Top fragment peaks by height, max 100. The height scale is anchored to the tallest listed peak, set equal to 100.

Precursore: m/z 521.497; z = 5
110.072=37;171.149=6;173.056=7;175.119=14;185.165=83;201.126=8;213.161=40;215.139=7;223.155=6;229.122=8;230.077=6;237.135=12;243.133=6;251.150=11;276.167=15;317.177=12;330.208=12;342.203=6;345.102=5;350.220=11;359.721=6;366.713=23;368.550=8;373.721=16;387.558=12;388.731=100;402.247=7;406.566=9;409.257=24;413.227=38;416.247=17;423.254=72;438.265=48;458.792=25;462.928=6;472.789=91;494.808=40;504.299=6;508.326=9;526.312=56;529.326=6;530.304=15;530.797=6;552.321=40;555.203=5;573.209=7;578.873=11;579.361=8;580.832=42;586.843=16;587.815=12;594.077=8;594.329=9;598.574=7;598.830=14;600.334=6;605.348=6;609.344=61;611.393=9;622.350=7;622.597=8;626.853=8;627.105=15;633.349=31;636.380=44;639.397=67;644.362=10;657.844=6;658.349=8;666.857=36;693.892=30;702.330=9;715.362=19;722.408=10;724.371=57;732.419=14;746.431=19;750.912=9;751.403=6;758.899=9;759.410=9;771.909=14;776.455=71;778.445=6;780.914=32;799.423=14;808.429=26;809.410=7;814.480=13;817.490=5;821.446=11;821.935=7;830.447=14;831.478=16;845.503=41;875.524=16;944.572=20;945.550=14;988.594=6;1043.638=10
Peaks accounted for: imm H (110.072), internal DG (173.056), y1 (175.119), a2 (185.165), b2 (213.161), internal LE-CO (215.139), internal HL-CO (223.155), internal DGG (230.077), internal HV (237.135), internal LE (243.133), internal HL (251.150), y2 (276.167), y8³⁺ (330.208), b3 (342.203), internal LVH (350.220), y9³⁺ (368.550), y10³⁺ (387.558), y6²⁺ (388.731), y11³⁺ (406.566), y3 (413.227), b7²⁺ (423.254), y7²⁺ (438.265), b12³⁺ (462.928), b8²⁺ (472.789), y8²⁺ (494.808), y4 (526.312), y9²⁺ (552.321), y10²⁺ (580.832), y11-H2O²⁺ (600.334), y11²⁺ (609.344), b5 (611.393), b11²⁺ (636.380), y5 (639.397), y12-NH3²⁺ (658.349), y12²⁺ (666.857), b12²⁺ (693.892), y13-H2O²⁺ (715.362), b13²⁺ (722.408), y13²⁺ (724.371), b14²⁺ (750.912), y14-H2O²⁺ (771.909), y6 (776.455), y14²⁺ (780.914), b15-H2O²⁺ (799.423), b15²⁺ (808.429), y15-H2O²⁺ (821.446), y15-NH3²⁺ (821.935), y15²⁺ (830.447), b7 (845.503), y7 (875.524), b8 (944.572), b9 (1043.638)
Interpretation: VLEIRPHVVIDDGGDLVHLLHTR
Reliability: 99%
Formula: C116H191N35O33
Matched intensity: 74%
Cleavages seen: 19 of 22
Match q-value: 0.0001
Residues the ladder does not order: V1-L2, I4-R5, P6-H7

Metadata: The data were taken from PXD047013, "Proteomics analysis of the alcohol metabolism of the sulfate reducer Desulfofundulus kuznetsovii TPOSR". Sample species: Desulfofundulus sp. TPOSR. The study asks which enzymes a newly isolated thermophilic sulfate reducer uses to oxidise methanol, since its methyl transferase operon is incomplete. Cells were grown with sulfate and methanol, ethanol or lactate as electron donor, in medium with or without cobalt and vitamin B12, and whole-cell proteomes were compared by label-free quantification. Sample details: strain: TPOSR (DSM 110707); genome: GCF_011393055.1; material: cells; treatment: lactate (20 mM) as electron donor; time: mid-exponential phase. Digested with trypsin. Acquisition details: instrument Orbitrap Exploris 480, fragmentation HCD.